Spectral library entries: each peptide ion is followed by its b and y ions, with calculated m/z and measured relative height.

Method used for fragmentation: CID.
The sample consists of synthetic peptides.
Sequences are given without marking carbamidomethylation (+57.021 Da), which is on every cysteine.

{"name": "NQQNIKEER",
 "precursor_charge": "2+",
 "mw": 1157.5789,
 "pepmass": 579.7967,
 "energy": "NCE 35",
 "m_z": [175.119,243.109,304.162,371.167,433.204,458.746,485.210,492.741,522.775,561.299,598.294,674.383,726.389,788.426,855.432,916.485,984.474],
 "relInt": [120,240,1000,80,640,240,200,80,440,800,320,280,40,600,880,840,200],
 "assignment": ["y1","b2","y2","b3","y3","y7^2+","b4","b8^2+","y8^2+","y4","b5","y5","b6","y6","b7","y7","b8"]}

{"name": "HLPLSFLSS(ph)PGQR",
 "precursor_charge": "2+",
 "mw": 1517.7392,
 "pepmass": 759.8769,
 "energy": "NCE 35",
 "m_z": [251.150,303.178,348.203,356.145,360.199,404.739,412.687,448.255,457.252,461.287,486.221,529.737,531.755,548.319,580.281,586.279,624.250,634.805,672.821,691.347,695.388,711.282,808.472,824.366,895.504,971.435,1058.467,1062.502,1171.551,1216.576,1268.604,1344.635],
 "relInt": [540,30,30,40,30,30,30,20,510,60,30,30,50,70,40,80,520,150,90,210,250,690,140,80,100,70,100,30,160,20,1000,40],
 "assignment": ["b2","y2","b3","y6^2+","y3","b7^2+","y7^2+","b8^2+","y4","b4","y8^2+","y9^2+","b9^2+","b5","b10^2+","y10^2+","y5","y11^2+","b12^2+","y12^2+","b6","y6","b7","y7","b8","y8","y9","b9","y10","b11","y11","b12"]}

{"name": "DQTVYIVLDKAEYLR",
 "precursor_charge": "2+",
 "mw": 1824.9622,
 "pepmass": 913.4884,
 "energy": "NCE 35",
 "m_z": [288.203,345.140,444.209,451.266,504.280,553.814,580.309,588.319,607.272,610.356,651.346,688.359,691.888,720.356,741.422,769.891,779.441,791.946,819.425,855.975,894.468,932.509,1007.552,1047.536,1106.620,1175.631,1219.704,1246.668,1375.710,1382.768,1481.836,1538.774,1582.884,1651.858],
 "relInt": [20,60,40,170,20,40,140,30,90,60,300,40,310,130,150,20,810,350,140,600,580,100,810,50,1000,10,680,80,110,840,80,20,50,30],
 "assignment": ["y2","b3","b4","y3","y8^2+","y9^2+","y4","b10^2+","b5","y10^2+","y5","b12^2+","y11^2+","b6","y12^2+","b13^2+","y6","y13^2+","b7","y14^2+","y7","b8","y8","b9","y9","b10","y10","b11","b12","y11","y12","b13","y13","b14"]}

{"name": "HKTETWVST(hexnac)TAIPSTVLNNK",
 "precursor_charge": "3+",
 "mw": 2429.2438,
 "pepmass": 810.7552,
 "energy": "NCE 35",
 "m_z": [375.199,436.745,488.283,493.287,587.351,687.830,688.399,723.349,731.393,775.431,779.891,783.378,872.484,882.447,985.568,1028.533,1056.605,1085.555,1157.652,1445.691,1558.775],
 "relInt": [20,140,40,30,40,10,20,140,110,20,240,40,1000,30,180,30,50,20,20,20,20],
 "assignment": ["y3","y8^2+","y4","y9^2+","y5","b10^2+","y6","b11^2+","y12^2+","y7","b12^2+","b6","y8","b7","y9","b17^2+","y10","b18^2+","y11","b11","b12"]}

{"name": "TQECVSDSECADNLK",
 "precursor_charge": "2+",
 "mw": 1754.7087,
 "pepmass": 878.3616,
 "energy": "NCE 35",
 "m_z": [260.197,359.156,374.240,489.267,519.187,560.304,618.255,619.272,699.287,705.287,720.334,763.809,820.314,827.838,849.377,907.346,936.409,1036.389,1051.436,1138.468,1196.419,1237.536,1267.457,1382.484,1397.567,1496.526,1526.610,1609.610],
 "relInt": [10,80,70,110,50,110,200,60,20,60,260,150,120,40,160,40,330,70,280,1000,50,180,60,80,200,30,220,50],
 "assignment": ["y2","b3","y3","y4","b4","y5","b5","y11^2+","y12^2+","b6","y6","y13^2+","b7","y14^2+","y7","b8","y8","b9","y9","y10","b10","y11","b11","b12","y12","b13","y13","b14"]}

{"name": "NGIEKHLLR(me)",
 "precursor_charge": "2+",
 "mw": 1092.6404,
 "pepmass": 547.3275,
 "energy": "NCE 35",
 "m_z": [172.072,189.135,276.684,285.156,302.219,340.732,396.722,405.253,414.198,415.303,453.264,461.795,490.306,542.293,552.362,679.352,680.457,792.436,809.499,905.520,922.583,979.605],
 "relInt": [200,380,30,390,220,110,210,350,410,770,240,590,350,130,730,140,910,40,1000,450,120,30],
 "assignment": ["b2","y1","y4^2+","b3","y2","y5^2+","b7^2+","y6^2+","b4","y3","b8^2+","y7^2+","y8^2+","b5","y4","b6","y5","b7","y6","b8","y7","y8"]}

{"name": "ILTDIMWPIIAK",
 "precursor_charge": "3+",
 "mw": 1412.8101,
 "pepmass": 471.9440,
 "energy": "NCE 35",
 "m_z": [147.113,218.150,227.175,271.189,331.234,364.229,429.749,443.250,444.318,541.371,543.804,556.334,594.328,687.375,727.450,873.454],
 "relInt": [15,30,15,606,61,288,197,15,182,1000,45,91,30,61,409,15],
 "assignment": ["y1","y2","b2","y5^2+","y3","y6^2+","y7^2+","b4","y4","y5","y9^2+","b5","y10^2+","b6","y6","b7"]}

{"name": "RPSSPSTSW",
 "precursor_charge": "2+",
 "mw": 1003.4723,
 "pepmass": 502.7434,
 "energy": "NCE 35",
 "m_z": [205.097,254.161,292.129,341.193,357.182,393.177,400.698,428.225,480.209,577.262,612.310,664.294,713.358,751.326,800.390],
 "relInt": [440,60,370,20,10,60,130,200,40,170,130,20,520,30,1000],
 "assignment": ["y1","b2","y2","b3","b7^2+","y3","b8^2+","b4","y4","y5","b6","y6","b7","y7","b8"]}

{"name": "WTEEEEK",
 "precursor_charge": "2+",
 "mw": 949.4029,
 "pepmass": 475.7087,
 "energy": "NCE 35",
 "m_z": [147.113,276.155,288.134,382.669,405.198,417.177,534.241,546.219,663.283,675.262,764.331,804.305],
 "relInt": [50,270,250,20,80,30,150,30,1000,90,370,60],
 "assignment": ["y1","y2","b2","y6^2+","y3","b3","y4","b4","y5","b5","y6","b6"]}

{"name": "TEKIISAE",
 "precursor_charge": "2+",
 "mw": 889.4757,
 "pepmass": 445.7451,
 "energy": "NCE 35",
 "m_z": [148.060,219.098,231.098,306.130,330.700,359.193,372.219,419.214,472.277,532.298,585.361,660.393,672.393,743.430,789.435],
 "relInt": [500,220,380,480,20,80,100,170,160,110,880,1000,250,680,50],
 "assignment": ["y1","y2","b2","y3","y6^2+","b3","b7^2+","y4","b4","y5","b5","y6","b6","b7","y7"]}

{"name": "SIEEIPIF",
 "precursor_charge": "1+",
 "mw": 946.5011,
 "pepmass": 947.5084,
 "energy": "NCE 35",
 "m_z": [330.166,376.223,459.209,489.307,572.293,618.350,669.345,747.392,782.429],
 "relInt": [30,440,370,30,1000,20,70,30,340],
 "assignment": ["b3","y3","b4","y4","b5","y5","b6","y6","b7"]}

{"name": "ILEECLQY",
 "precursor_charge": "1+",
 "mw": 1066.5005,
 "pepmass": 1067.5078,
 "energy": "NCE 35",
 "m_z": [356.218,423.224,485.261,583.254,645.291,712.297,758.375,841.340,886.434],
 "relInt": [10,40,40,60,200,50,410,100,1000],
 "assignment": ["b3","y3","b4","y4","b5","y5","b6","y6","b7"]}

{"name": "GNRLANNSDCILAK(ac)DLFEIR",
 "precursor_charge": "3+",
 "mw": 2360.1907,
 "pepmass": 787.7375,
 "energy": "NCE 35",
 "m_z": [288.203,417.246,471.723,481.769,512.294,517.287,551.738,564.314,573.830,608.280,626.337,630.372,664.822,677.398,700.341,710.387,740.380,767.900,792.425,842.907,899.449,942.439,962.531,972.983,1033.568,1037.505,1094.047,1095.570,1102.469,1146.652,1215.553,1328.638,1399.675],
 "relInt": [130,240,10,30,10,30,20,330,60,50,10,20,100,100,120,10,20,50,20,110,390,40,170,400,210,310,1000,190,20,100,60,30,10],
 "assignment": ["y2","y3","b9^2+","y7^2+","b5","y8^2+","b10^2+","y4","y9^2+","b11^2+","b6","y10^2+","b12^2+","y5","b13^2+","y11^2+","b7","y12^2+","y6","b15^2+","b16^2+","b9","y7","b17^2+","y8","b18^2+","b19^2+","y18^2+","b10","y9","b11","b12","b13"]}

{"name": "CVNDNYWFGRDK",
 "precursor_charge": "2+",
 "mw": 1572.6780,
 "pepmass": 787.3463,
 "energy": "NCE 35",
 "m_z": [260.106,262.140,374.149,418.241,475.262,486.240,489.176,543.262,600.775,603.219,622.331,656.780,657.797,707.331,714.294,766.282,808.410,952.362,971.473,1085.516,1099.430,1200.543,1312.553,1314.586,1427.580],
 "relInt": [125,62,125,125,375,125,500,500,312,125,1000,312,250,312,312,250,688,62,312,938,125,125,125,375,125],
 "assignment": ["b2","y2","b3","y3","y4","y7^2+","b4","y8^2+","y9^2+","b5","y5","b10^2+","y10^2+","y11^2+","b11^2+","b6","y6","b7","y7","y8","b8","y9","b10","y10","b11"]}